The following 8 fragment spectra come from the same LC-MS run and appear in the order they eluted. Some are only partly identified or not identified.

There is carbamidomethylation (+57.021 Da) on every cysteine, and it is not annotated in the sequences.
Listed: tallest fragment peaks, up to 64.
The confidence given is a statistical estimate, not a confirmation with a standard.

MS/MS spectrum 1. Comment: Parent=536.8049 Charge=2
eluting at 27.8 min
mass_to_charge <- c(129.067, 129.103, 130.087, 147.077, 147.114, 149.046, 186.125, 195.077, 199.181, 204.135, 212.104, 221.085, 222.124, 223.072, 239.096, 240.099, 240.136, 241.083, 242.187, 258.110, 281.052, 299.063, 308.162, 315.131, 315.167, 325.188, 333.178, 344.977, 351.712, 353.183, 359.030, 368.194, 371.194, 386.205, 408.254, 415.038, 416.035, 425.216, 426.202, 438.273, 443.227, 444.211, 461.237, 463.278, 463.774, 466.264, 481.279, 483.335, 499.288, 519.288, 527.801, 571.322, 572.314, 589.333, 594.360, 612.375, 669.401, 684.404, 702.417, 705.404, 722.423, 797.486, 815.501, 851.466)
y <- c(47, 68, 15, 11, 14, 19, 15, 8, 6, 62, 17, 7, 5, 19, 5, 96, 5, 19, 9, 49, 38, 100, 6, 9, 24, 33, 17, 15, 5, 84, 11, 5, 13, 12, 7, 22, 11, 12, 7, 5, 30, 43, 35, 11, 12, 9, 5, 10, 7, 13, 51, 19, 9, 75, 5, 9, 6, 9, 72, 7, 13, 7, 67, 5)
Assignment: EQLLKQEGK (prob. 99%)
Modifications: none
Measured neutral mass: 1071.595 Da
Ion assignments: 129.103 y1-H2O, 130.087 y1-NH3, 147.114 y1, 186.125 y2-H2O, 204.135 y2, 240.099 b2-H2O, 241.083 b2-NH3, 242.187 int LK, 258.110 b2, 315.131 int QEG, 315.167 y3-H2O, 333.178 y3, 351.712 y6 2+, 353.183 b3-H2O, 368.194 int KQE-H2O, 371.194 b3, 386.205 int KQE, 408.254 y7 2+, 443.227 y4-H2O, 444.211 y4-NH3, 461.237 y4, 463.278 y8-H2O 2+, 463.774 y8-NH3 2+, 466.264 b4-H2O, 499.288 int LKQE, 527.801 prec-H2O 2+, 571.322 y5-H2O, 589.333 y5, 594.360 b5-H2O, 612.375 b5, 684.404 y6-H2O, 702.417 y6, 722.423 b6-H2O, 797.486 y7-H2O, 815.501 y7, 851.466 b7-H2O

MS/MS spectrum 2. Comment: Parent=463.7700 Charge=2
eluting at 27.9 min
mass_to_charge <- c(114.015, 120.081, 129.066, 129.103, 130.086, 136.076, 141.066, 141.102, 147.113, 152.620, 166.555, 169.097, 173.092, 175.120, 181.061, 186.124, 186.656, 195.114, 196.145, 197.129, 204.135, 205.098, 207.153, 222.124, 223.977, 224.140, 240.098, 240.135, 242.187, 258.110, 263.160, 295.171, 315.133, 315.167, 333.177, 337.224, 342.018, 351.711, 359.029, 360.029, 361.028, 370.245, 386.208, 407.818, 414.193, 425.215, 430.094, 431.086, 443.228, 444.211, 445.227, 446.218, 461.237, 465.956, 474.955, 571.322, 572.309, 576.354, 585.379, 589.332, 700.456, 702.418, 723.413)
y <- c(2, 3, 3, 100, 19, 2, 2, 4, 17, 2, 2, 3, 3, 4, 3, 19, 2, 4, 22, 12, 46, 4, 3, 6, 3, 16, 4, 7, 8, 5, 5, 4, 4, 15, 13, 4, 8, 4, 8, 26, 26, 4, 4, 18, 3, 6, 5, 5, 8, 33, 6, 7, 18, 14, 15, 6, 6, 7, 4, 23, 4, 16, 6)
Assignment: [-17.0265]-QLLKQEGK (prob. 99%)
Modifications: cyclisation to pyroglutamate on the N-terminus
Measured neutral mass: 925.525 Da
Ion assignments: 129.103 y1-H2O, 130.086 y1-NH3, 147.113 y1, 186.124 y2-H2O, 197.129 a2, 204.135 y2, 295.171 y5 2+, 315.133 int QEG, 315.167 y3-H2O, 333.177 y3, 351.711 y6 2+, 370.245 int LKQ, 443.228 y4-H2O, 444.211 y4-NH3, 461.237 y4, 571.322 y5-H2O, 572.309 y5-NH3, 576.354 b5-H2O, 589.332 y5, 702.418 y6, 723.413 b6

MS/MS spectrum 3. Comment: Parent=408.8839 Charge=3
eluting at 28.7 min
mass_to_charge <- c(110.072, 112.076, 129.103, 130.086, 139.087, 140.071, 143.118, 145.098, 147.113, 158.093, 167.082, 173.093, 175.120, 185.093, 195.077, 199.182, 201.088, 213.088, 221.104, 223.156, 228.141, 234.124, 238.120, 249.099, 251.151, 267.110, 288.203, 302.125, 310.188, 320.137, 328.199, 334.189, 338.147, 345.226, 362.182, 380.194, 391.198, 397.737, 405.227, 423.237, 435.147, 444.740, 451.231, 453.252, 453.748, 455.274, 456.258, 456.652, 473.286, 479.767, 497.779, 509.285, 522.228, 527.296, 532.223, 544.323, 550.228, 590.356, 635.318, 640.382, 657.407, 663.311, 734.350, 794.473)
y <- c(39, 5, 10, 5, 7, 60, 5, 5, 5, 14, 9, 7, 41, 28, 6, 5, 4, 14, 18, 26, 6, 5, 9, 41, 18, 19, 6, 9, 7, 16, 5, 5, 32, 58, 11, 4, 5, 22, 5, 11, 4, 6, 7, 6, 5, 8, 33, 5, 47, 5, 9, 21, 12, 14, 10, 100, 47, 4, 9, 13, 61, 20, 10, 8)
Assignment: ETAEHIAQGLR (prob. 99%)
Modifications: none
Measured neutral mass: 1223.630 Da
Ion assignments: 110.072 immonium H, 145.098 int TA-CO, 158.093 y1-NH3, 173.093 int TA, 175.120 y1, 201.088 int AE, 213.088 b2-H2O, 223.156 int HI-CO, 249.099 int EH-H2O, 251.151 int HI, 267.110 int EH, 288.203 y2, 320.137 int AEH-H2O, 328.199 y3-NH3, 338.147 int AEH, 345.226 y3, 362.182 int EHI-H2O, 380.194 int EHI, 397.737 y7 2+, 451.231 int AEHI, 453.252 y8-H2O 2+, 453.748 y8-NH3 2+, 455.274 y4-H2O, 456.258 y4-NH3, 473.286 y4, 497.779 y9 2+, 527.296 y5-NH3, 544.323 y5, 550.228 b5-H2O, 640.382 y6-NH3, 657.407 y6, 663.311 b6-H2O, 734.350 b7-H2O, 794.473 y7

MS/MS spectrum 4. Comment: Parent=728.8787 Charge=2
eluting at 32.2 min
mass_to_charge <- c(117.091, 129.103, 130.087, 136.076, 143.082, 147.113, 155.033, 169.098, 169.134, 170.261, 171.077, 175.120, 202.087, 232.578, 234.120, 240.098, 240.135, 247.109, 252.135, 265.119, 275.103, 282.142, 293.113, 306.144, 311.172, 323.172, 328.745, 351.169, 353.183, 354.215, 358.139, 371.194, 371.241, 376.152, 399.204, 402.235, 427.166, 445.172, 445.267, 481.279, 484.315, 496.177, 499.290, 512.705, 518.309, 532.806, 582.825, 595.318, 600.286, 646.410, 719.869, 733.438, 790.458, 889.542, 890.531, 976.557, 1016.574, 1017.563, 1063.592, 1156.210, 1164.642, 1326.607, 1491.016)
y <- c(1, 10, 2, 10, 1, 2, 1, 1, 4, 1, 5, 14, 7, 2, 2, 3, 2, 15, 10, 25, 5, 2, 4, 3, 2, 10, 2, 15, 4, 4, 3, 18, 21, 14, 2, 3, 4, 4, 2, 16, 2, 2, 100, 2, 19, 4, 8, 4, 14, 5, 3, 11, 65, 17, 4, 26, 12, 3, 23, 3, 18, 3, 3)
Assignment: EYTSSVGSKFPVR (prob. 99%)
Modifications: none
Measured neutral mass: 1455.743 Da
Ion assignments: 136.076 immonium Y, 175.120 y1, 265.119 a2, 275.103 b2-H2O, 293.113 b2, 354.215 y3-NH3, 371.241 y3, 376.152 b3-H2O, 445.267 y8 2+, 518.309 y4, 582.825 y11 2+, 646.410 y5, 719.869 prec-H2O 2+, 733.438 y6, 790.458 y7, 976.557 y9, 1063.592 y10, 1164.642 y11

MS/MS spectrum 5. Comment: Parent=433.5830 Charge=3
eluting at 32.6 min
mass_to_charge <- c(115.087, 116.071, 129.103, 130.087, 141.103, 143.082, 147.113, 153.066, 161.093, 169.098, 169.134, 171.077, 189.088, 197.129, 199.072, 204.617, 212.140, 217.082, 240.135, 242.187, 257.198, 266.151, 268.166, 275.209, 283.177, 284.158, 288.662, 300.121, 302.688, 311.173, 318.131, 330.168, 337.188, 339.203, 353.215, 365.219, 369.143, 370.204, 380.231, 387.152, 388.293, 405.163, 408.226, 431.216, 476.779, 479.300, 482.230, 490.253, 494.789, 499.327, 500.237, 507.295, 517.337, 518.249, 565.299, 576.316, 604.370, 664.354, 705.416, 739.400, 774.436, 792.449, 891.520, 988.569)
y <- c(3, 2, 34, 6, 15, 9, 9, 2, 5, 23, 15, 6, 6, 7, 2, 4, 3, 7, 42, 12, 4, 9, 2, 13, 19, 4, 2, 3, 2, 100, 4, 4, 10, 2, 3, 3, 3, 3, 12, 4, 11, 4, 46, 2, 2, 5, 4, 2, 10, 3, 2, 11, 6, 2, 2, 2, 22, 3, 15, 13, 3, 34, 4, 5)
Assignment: PAAAPVSTSELKK (prob. 99%)
Modifications: none
Measured neutral mass: 1297.727 Da
Ion assignments: 115.087 int AA-CO, 129.103 y1-H2O, 130.087 y1-NH3, 141.103 a2, 143.082 int AA, 147.113 y1, 161.093 int ST-CO, 169.098 b2, 169.134 int PV-CO, 171.077 int ST-H2O, 189.088 int ST, 197.129 int PV, 199.072 int SE-H2O, 212.140 a3, 217.082 int SE, 240.135 b3, 242.187 int LK, 257.198 y2-H2O, 268.166 int APV, 275.209 y2, 283.177 a4, 300.121 int TSE-H2O, 302.688 y5 2+, 311.173 b4, 318.131 int TSE, 330.168 int SEL, 339.203 int AAPV, 353.215 y6 2+, 380.231 a5, 388.293 y3, 405.163 int STSE, 408.226 b5, 431.216 int TSEL, 479.300 a6, 494.789 y9 2+, 499.327 y4-H2O, 507.295 b6, 517.337 y4, 576.316 b7-H2O, 604.370 y5, 705.416 y6, 774.436 y7-H2O, 792.449 y7, 891.520 y8, 988.569 y9

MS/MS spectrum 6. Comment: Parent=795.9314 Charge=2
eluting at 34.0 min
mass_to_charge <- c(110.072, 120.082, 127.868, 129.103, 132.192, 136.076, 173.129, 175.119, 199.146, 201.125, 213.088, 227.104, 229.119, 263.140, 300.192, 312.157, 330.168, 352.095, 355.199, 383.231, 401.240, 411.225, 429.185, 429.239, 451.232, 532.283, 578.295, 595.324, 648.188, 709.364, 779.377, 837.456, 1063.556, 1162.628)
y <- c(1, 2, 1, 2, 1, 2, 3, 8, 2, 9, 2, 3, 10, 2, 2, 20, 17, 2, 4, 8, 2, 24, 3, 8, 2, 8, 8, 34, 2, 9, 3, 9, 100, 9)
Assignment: VETVVPEKNPPPER (prob. 99%)
Modifications: none
Measured neutral mass: 1589.848 Da
Ion assignments: 175.119 y1, 199.146 int VV, 201.125 a2, 227.104 int PE, 229.119 b2, 300.192 int TVV, 312.157 b3-H2O, 330.168 b3, 355.199 int PEK, 401.240 a4, 411.225 b4-H2O, 429.239 b4, 532.283 y9 2+, 578.295 y5-NH3, 595.324 y5, 709.364 y6, 837.456 y7, 1063.556 y9, 1162.628 y10

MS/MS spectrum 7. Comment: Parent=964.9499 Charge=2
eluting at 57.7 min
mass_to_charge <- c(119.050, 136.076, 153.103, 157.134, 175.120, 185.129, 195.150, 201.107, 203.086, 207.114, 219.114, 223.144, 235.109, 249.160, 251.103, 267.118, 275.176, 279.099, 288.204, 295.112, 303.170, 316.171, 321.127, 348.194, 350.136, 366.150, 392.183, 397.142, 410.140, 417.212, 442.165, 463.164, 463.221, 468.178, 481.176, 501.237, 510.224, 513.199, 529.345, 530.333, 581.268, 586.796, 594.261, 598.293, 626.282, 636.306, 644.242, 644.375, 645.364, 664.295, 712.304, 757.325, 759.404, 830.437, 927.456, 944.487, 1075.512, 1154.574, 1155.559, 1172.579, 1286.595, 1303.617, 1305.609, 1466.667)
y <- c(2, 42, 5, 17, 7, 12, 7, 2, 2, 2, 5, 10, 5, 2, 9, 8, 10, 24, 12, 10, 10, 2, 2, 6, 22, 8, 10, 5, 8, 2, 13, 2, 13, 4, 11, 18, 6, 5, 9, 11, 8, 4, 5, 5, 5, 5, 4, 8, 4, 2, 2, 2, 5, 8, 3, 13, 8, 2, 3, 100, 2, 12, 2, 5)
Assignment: ALYDYMPMNAN[+0.9840]DLQLR (prob. 65%); ALYDYMPMNANDLQ[+0.9840]LR (prob. 30%)
Measured neutral mass: 1927.885 Da
Ion assignments under the best match: 136.076 immonium Y, 157.134 a2, 175.120 y1, 185.129 b2, 251.103 int YD-CO, 267.118 int YM-CO, 279.099 int YD, 288.204 y2, 295.112 int YM, 348.194 b3, 392.183 int LYD, 410.140 int DYM, 442.165 int YDY, 463.221 b4, 529.345 y4, 586.796 y10 2+, 598.293 a5, 626.282 b5, 644.375 y5, 757.325 b6, 759.404 y6, 830.437 y7, 927.456 y8-NH3, 944.487 y8, 1075.512 y9, 1154.574 y10-H2O, 1155.559 y10-NH3, 1172.579 y10, 1286.595 y11-NH3, 1303.617 y11, 1466.667 y12

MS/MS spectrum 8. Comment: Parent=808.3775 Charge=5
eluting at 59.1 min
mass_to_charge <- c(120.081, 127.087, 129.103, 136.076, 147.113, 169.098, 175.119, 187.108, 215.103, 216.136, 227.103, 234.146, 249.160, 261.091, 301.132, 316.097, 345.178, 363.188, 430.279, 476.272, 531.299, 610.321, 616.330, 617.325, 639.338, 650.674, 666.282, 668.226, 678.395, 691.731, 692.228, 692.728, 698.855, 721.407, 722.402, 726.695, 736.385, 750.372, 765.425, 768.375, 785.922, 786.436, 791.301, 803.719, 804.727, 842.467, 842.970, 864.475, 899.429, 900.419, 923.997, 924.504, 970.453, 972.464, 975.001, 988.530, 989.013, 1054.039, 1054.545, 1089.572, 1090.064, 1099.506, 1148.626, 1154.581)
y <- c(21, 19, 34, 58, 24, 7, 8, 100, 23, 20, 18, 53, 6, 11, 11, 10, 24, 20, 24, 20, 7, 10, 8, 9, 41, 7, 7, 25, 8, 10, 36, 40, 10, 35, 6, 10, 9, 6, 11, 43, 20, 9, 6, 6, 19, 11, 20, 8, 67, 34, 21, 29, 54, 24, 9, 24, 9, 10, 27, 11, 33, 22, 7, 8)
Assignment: YLREMRHRFQTQQLLEM[+15.9949]CKDVCEAMEYLESK (prob. 55%); YLREM[+15.9949]RHRFQTQQLLEMCKDVCEAMEYLESK (prob. 35%)
Measured neutral mass: 4036.851 Da
Ion assignments under the best match: 120.081 immonium F, 129.103 y1-H2O, 136.076 immonium Y, 147.113 y1, 216.136 y2-H2O, 234.146 y2, 249.160 a2, 345.178 y3-H2O, 363.188 y3, 476.272 y4, 639.338 y5, 750.372 y6-H2O, 768.375 y6, 899.429 y7, 970.453 y8, 1099.506 y9

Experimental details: The sample was prepared from Homo sapiens. The method of fragmentation was HCD.